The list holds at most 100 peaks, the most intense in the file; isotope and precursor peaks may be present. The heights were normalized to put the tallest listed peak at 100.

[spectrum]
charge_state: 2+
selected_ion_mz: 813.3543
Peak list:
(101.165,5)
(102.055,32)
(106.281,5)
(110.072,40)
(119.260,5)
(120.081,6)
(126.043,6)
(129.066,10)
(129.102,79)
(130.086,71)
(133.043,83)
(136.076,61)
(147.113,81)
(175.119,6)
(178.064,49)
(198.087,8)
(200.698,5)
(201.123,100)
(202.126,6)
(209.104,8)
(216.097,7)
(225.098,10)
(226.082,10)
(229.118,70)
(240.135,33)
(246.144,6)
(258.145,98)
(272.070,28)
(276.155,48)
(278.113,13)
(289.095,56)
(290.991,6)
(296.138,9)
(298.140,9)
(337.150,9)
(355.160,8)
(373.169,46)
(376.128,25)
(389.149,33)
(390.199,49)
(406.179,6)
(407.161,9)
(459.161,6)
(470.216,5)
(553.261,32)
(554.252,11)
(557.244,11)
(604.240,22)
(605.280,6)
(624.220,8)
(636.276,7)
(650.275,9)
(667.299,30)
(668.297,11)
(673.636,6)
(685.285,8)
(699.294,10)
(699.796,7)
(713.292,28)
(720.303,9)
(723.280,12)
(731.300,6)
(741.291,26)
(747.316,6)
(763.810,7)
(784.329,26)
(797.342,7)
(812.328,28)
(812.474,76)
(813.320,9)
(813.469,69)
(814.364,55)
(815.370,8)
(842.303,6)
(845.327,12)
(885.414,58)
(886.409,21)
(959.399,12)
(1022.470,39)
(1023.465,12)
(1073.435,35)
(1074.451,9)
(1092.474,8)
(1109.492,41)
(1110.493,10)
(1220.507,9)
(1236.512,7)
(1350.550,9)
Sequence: VEC[Carbamidomethyl]QSHAFNYNEK, 0.99
Modifications: carbamidomethylation on C3
Backbone bonds with an ion: 11 of 12
Source protein: Proteasome subunit alpha type (pca-5, Q7S903)
Species: Neurospora crassa
Precursor neutral mass: 1624.694 Da
Order not shown by the fragments: A7-F8
Assignments: 102.055 Imm-E; 110.072 Imm-H; 120.081 Imm-F; 129.102 y1-18; 130.086 y1-17; 133.043 Imm-C(cam); 136.076 Imm-Y; 147.113 y1; 198.087 QS-18 internal; 201.123 a2; 202.126 a2+i; 209.104 HA internal; 216.097 QS internal; 225.098 SH internal; 229.118 b2; 258.145 y2-18; 276.155 y2; 278.113 NY internal; 289.095 C[Carbamidomethyl]Q internal; 373.169 y3-17; 376.128 C[Carbamidomethyl]QS internal; 389.149 b3; 390.199 y3; 470.216 HAFN internal; 553.261 y4; 604.240 b5; 650.275 y5-17; 667.299 y5; 668.297 y5+i; 699.294 y11^2; 699.796 y11^2+i; 723.280 b6-18; 731.300 b12-18^2; 741.291 b6; 763.810 y12^2; 797.342 y6-17; 885.414 y7; 959.399 b8; 1022.470 y8; 1023.465 y8+i; 1073.435 b9; 1092.474 y9-17; 1109.492 y9; 1110.493 y9+i; 1236.512 b10; 1350.550 b11

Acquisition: organism=Neurospora crassa. Digest: trypsin. Measured on Q Exactive.